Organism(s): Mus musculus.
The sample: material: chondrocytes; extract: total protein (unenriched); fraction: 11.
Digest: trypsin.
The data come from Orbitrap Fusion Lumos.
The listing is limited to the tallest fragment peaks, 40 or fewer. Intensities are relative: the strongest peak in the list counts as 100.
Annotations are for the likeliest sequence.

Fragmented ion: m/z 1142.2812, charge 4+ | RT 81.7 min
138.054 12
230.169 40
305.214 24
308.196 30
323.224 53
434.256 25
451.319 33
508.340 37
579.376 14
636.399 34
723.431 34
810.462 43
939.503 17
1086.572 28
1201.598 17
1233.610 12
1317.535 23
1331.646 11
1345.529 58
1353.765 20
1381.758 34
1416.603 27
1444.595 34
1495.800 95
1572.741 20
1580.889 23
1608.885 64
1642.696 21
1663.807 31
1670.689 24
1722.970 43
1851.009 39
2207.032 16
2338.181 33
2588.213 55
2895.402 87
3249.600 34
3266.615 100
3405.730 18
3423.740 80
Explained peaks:
* 451.319 = y1 +K(tmtpro)
* 1663.807 = y12
* 2207.032 = y17
* 1345.529 = b11
* 1444.595 = b12 +V
* 1670.689 = b14 +PE
* 1317.535 = a11
* 1416.603 = a12
* 1642.696 = a14
* 305.214 = cleaved tag
Proposed sequence: (ac)-MDTSENRPENEVPEPPLPVADQVSNDERPEGGAEEEEK(tmtpro), possible, 60%